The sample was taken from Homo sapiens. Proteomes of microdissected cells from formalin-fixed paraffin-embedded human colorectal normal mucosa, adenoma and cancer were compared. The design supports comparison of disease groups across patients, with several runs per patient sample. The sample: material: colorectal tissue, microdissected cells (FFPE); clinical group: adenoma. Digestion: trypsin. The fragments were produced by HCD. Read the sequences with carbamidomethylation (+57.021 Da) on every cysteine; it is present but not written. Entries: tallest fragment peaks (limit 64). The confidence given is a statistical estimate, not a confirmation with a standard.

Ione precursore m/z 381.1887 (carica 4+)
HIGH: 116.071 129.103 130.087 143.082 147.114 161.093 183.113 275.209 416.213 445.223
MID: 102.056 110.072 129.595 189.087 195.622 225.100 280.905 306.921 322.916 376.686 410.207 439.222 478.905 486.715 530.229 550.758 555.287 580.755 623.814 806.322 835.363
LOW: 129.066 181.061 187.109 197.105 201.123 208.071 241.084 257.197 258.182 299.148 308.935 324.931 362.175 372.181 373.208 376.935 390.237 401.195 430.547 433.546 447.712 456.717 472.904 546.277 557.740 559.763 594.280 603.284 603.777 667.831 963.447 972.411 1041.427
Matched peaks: y1 +K = 147.114, y2 +K = 275.209, y3 +D = 390.237, y3^2 = 195.622, y9^2 = 555.287, y10^2 +H = 623.814, y10^3 = 416.213, y11^3 +S = 445.223, y12^3 +T = 478.905, b2 +ST = 189.087, y1-18 = 129.103, y1-17 = 130.087, y2-18 = 257.197, y2-17 = 258.182, y2-17^2 = 129.595, y3-17 = 373.208, y3-17^2 = 187.109, y9-18^2 = 546.277, a2 = 161.093, precursor-18^4 = 376.686, precursor-17^4 = 376.935, SH-28 internal = 197.105, SH internal = 225.100, imm. E = 102.056, imm. H = 110.072
Sequences that fit:
#1 STSHFRTGEEDKK (confident)
PTMs: none
Precursor error: +2.5 ppm
Backbone bonds with an ion: 7 of 12
Protein: Small acidic protein (SMAP, O00193)
Observed mass: 1520.726 Da